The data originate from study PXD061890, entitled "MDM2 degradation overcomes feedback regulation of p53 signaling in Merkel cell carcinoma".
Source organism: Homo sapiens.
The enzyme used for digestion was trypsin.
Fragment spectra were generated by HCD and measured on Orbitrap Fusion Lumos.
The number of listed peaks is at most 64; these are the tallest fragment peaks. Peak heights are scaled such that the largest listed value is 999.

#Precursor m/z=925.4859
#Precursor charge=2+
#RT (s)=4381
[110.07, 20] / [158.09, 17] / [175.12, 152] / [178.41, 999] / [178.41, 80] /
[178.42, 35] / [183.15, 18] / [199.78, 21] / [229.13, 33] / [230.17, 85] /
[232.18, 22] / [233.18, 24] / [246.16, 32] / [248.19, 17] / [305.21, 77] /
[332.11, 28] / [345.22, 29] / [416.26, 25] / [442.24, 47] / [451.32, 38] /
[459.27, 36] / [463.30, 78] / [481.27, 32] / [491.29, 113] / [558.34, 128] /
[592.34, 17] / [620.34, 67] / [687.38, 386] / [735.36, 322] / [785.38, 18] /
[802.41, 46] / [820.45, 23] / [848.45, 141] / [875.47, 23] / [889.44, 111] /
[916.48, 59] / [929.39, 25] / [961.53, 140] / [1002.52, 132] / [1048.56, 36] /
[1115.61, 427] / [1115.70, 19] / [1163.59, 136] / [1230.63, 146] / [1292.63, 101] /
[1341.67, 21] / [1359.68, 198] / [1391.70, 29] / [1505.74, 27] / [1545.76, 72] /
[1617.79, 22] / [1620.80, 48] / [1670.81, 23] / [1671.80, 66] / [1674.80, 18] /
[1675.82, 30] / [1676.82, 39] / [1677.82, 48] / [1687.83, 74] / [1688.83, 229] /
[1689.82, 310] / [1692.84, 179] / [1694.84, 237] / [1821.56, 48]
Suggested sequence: [TMTpro]-WEDILSDEVNVAR
Reliability: 0.99
Alternative assignments: n/a
Molecular formula: C75[13C]7H129N19[15N]2O27
Matched intensity: 53%
Bond coverage: 12 of 12
Protein match: Cartilage acidic protein 1 (CRTAC1, Q9NQ79)
Residues: 157-169
Taxon: Homo sapiens
Measured neutral mass: 1848.957 Da
Order not shown by the fragments: none
Fragment annotation: 158.09 [y1-NH3]; 175.12 [y1]; 229.13 [y2-NH3]; 246.16 [y2]; 305.21 [whole tag]; 332.11 [SDE internal]; 345.22 [y3]; 442.24 [y4-NH3]; 459.27 [y4]; 463.30 [a1]; 491.29 [b1]; 558.34 [y5]; 592.34 [a2]; 620.34 [b2]; 687.38 [y6]; 735.36 [b3]; 785.38 [y7-NH3]; 802.41 [y7]; 820.45 [a4]; 848.45 [b4]; 889.44 [y8]; 916.48 [p-H2O^2]; 961.53 [b5]; 1002.52 [y9]; 1048.56 [b6]; 1115.61 [y10]; 1163.59 [b7]; 1230.63 [y11]; 1292.63 [b8]; 1341.67 [y12-H2O]; 1359.68 [y12]; 1391.70 [b9]; 1505.74 [b10]